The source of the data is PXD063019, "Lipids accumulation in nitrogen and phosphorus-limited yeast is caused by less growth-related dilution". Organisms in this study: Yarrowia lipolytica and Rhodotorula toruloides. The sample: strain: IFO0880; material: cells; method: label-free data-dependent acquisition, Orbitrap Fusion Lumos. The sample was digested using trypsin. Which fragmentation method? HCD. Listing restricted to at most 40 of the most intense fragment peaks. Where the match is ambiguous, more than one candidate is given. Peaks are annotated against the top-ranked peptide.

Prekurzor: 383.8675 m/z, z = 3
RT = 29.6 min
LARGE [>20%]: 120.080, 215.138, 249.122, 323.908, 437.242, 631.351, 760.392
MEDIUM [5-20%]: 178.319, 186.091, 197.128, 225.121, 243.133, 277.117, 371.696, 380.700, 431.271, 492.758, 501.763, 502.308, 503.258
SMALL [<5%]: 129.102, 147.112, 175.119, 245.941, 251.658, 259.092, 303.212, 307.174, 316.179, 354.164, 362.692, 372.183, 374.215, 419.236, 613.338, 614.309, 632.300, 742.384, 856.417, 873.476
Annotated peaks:
147.112 y1 +K
303.212 y2 +R
431.271 y3 +Q
502.308 y4 +A
251.658 y4++
631.351 y5 +E
316.179 y5++
760.392 y6 +E
380.700 y6++
873.476 y7 +L
437.242 y7++
501.763 y8++ +E
277.117 b2 +FE
129.102 y1-H2O
613.338 y5-H2O
307.174 y5-H2O++
742.384 y6-H2O
371.696 y6-H2O++
372.183 y6-NH3++
492.758 y8-H2O++
249.122 a2
215.138 internal EL-CO
225.121 internal EL-H2O
243.133 internal EL
259.092 internal EE
120.080 Imm-F
Interpretation: FELEEAQRK
Estimated probability: 99%
Alternative assignments: none in contention
Molecular formula: C50H80N14O17 | Calculated mass: 1148.5826 Da | Precursor error: -1.7 ppm | Bond coverage: 8 of 8 | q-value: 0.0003